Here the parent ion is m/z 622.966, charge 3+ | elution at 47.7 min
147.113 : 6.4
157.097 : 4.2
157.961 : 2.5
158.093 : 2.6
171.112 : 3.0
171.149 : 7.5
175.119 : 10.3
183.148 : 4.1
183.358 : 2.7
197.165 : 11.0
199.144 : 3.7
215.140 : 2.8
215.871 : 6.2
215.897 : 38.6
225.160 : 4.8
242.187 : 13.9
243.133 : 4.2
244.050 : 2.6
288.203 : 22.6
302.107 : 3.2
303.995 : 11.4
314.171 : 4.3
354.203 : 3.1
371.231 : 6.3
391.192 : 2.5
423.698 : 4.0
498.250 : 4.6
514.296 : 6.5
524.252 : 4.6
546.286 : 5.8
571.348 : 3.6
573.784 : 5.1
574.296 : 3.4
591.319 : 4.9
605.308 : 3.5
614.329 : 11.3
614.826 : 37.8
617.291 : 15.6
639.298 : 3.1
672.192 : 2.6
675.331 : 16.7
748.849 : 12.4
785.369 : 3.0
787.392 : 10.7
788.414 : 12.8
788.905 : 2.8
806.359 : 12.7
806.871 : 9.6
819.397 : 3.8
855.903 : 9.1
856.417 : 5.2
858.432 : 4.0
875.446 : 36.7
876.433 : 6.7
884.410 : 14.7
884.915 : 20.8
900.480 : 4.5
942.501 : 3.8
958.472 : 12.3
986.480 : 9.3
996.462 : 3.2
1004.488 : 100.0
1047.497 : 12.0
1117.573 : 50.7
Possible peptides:
1. VGVDSDQEHLGIPESER (0.99)
Formula: C77H123N23O31
Matched intensity: 18%
Taxon: Bos taurus
Fragment matches:
b2: 157.10
y1-NH3: 158.09
y1: 175.12
y3: 391.19
y5: 617.29
y11-NH3^2: 639.30
y13^2: 748.85
y7: 787.39
y14^2: 806.36
y15^2: 855.90
y16^2: 884.41
y16^2 13C: 884.92
y8: 900.48

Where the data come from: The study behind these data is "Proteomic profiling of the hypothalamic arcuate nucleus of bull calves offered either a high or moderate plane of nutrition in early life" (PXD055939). The sample material stems from Bos taurus. Tissue homogenised with beads, protein extracted and digested with the PreOmics iST kit; peptides in 3% acetonitrile/0.1% formic acid analysed by label-free nanoLC-MS/MS on an M-Class UPLC coupled to a Q Exactive HF-X; MaxQuant/Andromeda search. Sample conditions: material: hypothalamic arcuate nucleus. The proteins were cleaved with trypsin. How were the ions fragmented? By HCD.